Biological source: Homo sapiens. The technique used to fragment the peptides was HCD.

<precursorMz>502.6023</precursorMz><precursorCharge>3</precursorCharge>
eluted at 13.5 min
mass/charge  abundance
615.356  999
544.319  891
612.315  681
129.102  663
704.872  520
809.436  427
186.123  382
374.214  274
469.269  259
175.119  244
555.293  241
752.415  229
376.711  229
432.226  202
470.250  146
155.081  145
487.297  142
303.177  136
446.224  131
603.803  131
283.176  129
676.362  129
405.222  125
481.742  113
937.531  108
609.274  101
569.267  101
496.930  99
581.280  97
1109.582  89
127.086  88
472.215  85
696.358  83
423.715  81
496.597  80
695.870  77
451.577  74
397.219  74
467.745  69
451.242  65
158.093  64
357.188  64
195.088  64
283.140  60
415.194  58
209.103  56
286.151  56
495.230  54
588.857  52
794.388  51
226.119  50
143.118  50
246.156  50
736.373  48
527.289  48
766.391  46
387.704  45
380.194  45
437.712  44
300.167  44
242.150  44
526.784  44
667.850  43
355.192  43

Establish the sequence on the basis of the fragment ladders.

Precursor record: m/z 502.6023 | charge 3+ | neutral mass 1504.785 Da.

Stepping through the y ions from the C-terminus, beginning from water plus a proton (19.018):
y1 175.119: +156.101 = R
y2 246.156: +71.037 = A
y3 303.177: +57.021 = G
y4 374.214: +71.037 = A
y5 487.297: +113.083 = L/I
y6 544.319: +57.022 = G
y7 615.356: +71.037 = A
y8 752.415: +137.059 = H
y9 809.436: +57.021 = G
y10 937.531: +128.095 = K
y12 1109.582: +172.051 = tentatively D + G, order unknown
From the last y ion to the whole peptide (MH+): 396.21 = an open gap

b ladder, starting at 1.007 for a proton, read from the N-terminus:
b2 155.081: +154.074 = tentatively G + P, order unknown
b3 283.176: +128.095 = K
b4 397.219: +114.043 = N
b6 569.267: +172.048 = tentatively D + G, order unknown

Result: (154.074 Da)KN(172.048 Da)KGHAGLAGAR, incomplete where a mass is shown. Read L as L or I.

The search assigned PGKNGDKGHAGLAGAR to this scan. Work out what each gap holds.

154.074 = PG (calculated 154.074)
172.048 = GD (calculated 172.048)
Whole peptide: calculated 1504.786 Da, measured 1504.785.

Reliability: 99%
Fragment assignments:
127.086  a2
155.081  b2
158.093  y1-NH3
175.119  y1
186.123  GK internal
195.088  GH internal
209.103  HA internal
242.150  AGL internal
246.156  y2
283.176  b3
286.151  y3-NH3
300.167  GKN internal
303.177  y3
357.188  y4-NH3
374.214  y4
376.711  y8 2+
380.194  b4-NH3
397.219  b4
405.222  y9 2+
415.194  KNGD internal
437.712  b9-NH3 2+
446.224  b9 2+
451.242  y14 3+
451.577  y14 3+ M+1
469.269  y10 2+
470.250  y15 3+
481.742  b10 2+
487.297  y5
496.597  precursor-H2O 3+
496.930  precursor-NH3 3+
526.784  y11 2+
527.289  y6-NH3
544.319  y6
555.293  y12 2+
569.267  b6
603.803  y13-NH3 2+
612.315  y13 2+
615.356  y7
667.850  y14-NH3 2+
676.362  y14 2+
695.870  y15-H2O 2+
696.358  y15-NH3 2+
704.872  y15 2+
736.373  b8-H2O
752.415  y8
809.436  y9
937.531  y10
1109.582  y12